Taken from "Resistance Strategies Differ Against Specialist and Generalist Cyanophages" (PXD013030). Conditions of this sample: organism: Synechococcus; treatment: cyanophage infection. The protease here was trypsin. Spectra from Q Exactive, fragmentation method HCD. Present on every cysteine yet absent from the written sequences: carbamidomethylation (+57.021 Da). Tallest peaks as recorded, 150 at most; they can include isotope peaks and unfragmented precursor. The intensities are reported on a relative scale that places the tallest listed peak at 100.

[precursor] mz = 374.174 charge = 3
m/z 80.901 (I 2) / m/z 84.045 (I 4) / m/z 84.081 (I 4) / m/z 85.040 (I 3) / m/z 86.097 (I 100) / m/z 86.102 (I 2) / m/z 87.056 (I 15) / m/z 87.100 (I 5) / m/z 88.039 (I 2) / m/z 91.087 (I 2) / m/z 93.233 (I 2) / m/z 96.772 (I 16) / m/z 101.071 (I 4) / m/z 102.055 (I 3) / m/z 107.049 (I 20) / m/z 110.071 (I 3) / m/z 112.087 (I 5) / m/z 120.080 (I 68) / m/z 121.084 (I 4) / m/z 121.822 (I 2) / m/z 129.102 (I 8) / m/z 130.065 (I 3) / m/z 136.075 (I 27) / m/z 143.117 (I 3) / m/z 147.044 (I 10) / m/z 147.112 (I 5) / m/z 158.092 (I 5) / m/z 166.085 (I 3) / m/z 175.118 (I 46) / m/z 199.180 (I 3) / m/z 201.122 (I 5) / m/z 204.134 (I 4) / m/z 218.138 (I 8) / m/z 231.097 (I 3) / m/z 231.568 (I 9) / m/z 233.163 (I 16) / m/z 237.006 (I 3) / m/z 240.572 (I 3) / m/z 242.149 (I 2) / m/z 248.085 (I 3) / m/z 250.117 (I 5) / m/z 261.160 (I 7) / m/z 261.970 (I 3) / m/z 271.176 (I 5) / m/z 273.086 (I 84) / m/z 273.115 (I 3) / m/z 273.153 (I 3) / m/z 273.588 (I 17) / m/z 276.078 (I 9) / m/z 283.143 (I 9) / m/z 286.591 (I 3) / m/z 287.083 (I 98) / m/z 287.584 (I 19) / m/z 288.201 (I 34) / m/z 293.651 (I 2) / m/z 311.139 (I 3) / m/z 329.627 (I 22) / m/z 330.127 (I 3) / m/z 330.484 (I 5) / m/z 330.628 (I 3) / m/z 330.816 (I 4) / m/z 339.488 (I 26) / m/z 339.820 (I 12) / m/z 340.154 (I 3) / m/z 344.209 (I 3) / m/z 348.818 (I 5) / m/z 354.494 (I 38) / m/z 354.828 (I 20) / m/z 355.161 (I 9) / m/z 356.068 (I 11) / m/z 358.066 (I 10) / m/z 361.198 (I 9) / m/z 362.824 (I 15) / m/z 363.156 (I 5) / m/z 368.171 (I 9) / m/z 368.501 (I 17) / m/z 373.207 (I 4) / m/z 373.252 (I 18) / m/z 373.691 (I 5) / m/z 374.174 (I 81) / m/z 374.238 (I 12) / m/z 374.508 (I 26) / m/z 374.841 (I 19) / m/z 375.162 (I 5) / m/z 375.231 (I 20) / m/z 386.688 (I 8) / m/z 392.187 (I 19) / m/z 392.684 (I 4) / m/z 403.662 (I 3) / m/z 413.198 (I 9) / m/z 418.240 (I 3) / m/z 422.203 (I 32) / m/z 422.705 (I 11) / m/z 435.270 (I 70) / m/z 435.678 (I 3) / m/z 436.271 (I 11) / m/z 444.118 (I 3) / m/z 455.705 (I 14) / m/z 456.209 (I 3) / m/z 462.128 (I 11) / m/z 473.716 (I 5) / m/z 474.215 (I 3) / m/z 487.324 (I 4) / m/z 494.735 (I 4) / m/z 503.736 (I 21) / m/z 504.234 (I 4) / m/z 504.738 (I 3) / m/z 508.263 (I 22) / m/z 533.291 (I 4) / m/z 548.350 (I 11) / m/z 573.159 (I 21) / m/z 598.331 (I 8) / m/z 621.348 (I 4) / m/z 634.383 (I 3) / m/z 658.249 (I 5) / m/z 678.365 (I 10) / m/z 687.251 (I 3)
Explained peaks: 175.118 [y1], 288.201 [y2], 435.270 [y3], 218.138 [y3 2+], 548.350 [y4], 386.688 [y6 2+], 422.203 [y7 2+], 503.736 [y8 2+], 573.159 [b5], 158.092 [y1-NH3], 271.176 [y2-NH3], 418.240 [y3-NH3], 413.198 [y7-H2O 2+], 494.735 [y8-H2O 2+], 87.056 [a1], 250.117 [a2], 368.171 [precursor-H2O 3+], 368.501 [precursor-NH3 3+], 374.174 [precursor 3+], 233.163 [internal-IF-CO], 261.160 [internal-IF], 86.097 [L/I immonium], 112.087 [R-NH3 immonium], 120.080 [F immonium], 136.075 [Y immonium], 87.100 [L/I immonium iso1], 121.084 [F immonium iso1], 374.508 [precursor 3+ iso1], 374.841 [precursor 3+ iso2], 422.705 [y7 2+ iso1], 436.271 [y3 iso1], 504.234 [y8 2+ iso1], 504.738 [y8 2+ iso2]
Candidates:
1. NYAGEIFLR plus a calcium ion in place of two protons (+37.947 Da), site not determined (0.90)
Observed mass: 1119.500 Da